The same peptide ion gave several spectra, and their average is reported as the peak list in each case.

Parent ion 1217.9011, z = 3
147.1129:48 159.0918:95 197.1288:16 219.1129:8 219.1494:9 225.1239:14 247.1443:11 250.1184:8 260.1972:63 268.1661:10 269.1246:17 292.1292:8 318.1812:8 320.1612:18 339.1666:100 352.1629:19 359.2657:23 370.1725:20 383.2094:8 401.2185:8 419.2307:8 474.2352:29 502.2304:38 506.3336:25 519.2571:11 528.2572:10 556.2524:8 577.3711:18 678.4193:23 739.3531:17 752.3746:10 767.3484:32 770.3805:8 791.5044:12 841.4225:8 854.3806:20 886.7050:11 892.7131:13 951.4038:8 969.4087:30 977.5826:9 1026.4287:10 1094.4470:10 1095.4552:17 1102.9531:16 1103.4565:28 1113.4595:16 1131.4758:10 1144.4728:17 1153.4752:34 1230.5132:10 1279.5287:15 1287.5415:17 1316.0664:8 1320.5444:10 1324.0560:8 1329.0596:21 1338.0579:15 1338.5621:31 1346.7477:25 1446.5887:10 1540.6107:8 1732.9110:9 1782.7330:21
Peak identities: y1 +K (147.1129), y2 +L (260.1972), y3 +V (359.2657), y4 +F (506.3336), y5 +A (577.3711), y6 +T (678.4193), y7 +L (791.5044), y8 +W (977.5826), y12 (1346.7477), y17 (1732.9110), b2 +Q[-17.0265]L (225.1239), b3 +N (339.1666), b4 +Y (502.2304), b6 +QH (767.3484), b7 +S (854.3806), b8 +D (969.4087), b9 +G (1026.4287), b10 +S (1113.4595), b16 (1782.7330), b21 2+ (1102.9531), b22 2+ +T (1153.4752), b24 2+ +PG (1230.5132), b25 2+ +N (1287.5415), b26 2+ +T (1338.0579), b8-H2O (951.4038), b10-H2O (1095.4552), b13-H2O (1446.5887), b21-NH3 2+ (1094.4470), b22-H2O 2+ (1144.4728), b26-H2O 2+ (1329.0596), a2 (197.1288), a4 (474.2352), a6 (739.3531), int AF (219.1129), int FV-CO (219.1494), int FV (247.1443), int PGN (269.1246), int YQ (292.1292), int AFV (318.1812), int TAF (320.1612), int GNTP (370.1725), int TWL-H2O (383.2094), int TWL (401.2185), int TAFV (419.2307), int LNYQ (519.2571), int PGNTW (556.2524), imm(W) (159.0918), b21 2+ M+1 (1103.4565), b26 2+ M+1 (1338.5621)
Putative peptide: Q[-17.0265]LNYQHSDGSYSTFGNHGGGNTPGNTWLTAFVLK (confidence 99%)
PTMs: cyclisation to pyroglutamate on Q1
Calculated monoisotopic mass: 3650.6815 Da
Source protein: Pregnancy zone protein (Pzp, Q61838)
Order not shown by the fragments: Q1-L2, Q5-H6, Y11-N16, G18-N21, P23-G24

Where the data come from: The sample was sourced from Mus musculus. MS/MS fragmentation: HCD.